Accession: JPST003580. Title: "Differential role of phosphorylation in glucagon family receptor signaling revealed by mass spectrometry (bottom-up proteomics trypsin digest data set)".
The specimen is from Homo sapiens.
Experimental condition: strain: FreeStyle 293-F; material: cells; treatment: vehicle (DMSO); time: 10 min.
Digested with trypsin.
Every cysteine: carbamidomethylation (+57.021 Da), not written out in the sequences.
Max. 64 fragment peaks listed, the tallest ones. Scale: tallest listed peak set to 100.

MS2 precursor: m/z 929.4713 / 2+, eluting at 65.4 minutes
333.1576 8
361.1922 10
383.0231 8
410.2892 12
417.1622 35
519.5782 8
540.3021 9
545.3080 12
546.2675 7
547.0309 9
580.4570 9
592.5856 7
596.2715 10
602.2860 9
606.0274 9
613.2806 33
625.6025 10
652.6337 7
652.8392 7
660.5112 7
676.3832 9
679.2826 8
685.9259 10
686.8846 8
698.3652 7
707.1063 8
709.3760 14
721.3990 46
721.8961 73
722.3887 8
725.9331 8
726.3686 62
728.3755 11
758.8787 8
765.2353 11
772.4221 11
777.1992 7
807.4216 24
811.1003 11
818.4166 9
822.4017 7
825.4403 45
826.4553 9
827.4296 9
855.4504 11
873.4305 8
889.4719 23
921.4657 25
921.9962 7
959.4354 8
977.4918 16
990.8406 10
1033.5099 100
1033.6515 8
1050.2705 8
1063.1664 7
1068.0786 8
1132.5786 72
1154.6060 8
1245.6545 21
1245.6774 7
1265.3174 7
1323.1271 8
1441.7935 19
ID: GEETPVIVGSALCALEGR [probable, 90%]
Formula: C78H132N22O28S | Precursor mass error: -1.2 ppm | Matched intensity: 57% | Bond coverage: 7 of 17 | Organism: Homo sapiens | Measured neutral mass: 1856.928 Da | Residues the ladder does not order: G1-T4, P5-V6, G9-S10, L12-C13, A14-R18
Marked peaks:
* 417.1622 = b4
* 545.3080 = y5
* 613.2806 = b6
* 721.3990 = y14++
* 721.8961 = y14++ iso1
* 726.3686 = b7
* 807.4216 = b8-H2O
* 818.4166 = y7
* 825.4403 = b8
* 827.4296 = y16-H2O++
* 889.4719 = y8
* 1033.5099 = y10
* 1132.5786 = y11
* 1245.6545 = y12
* 1441.7935 = y14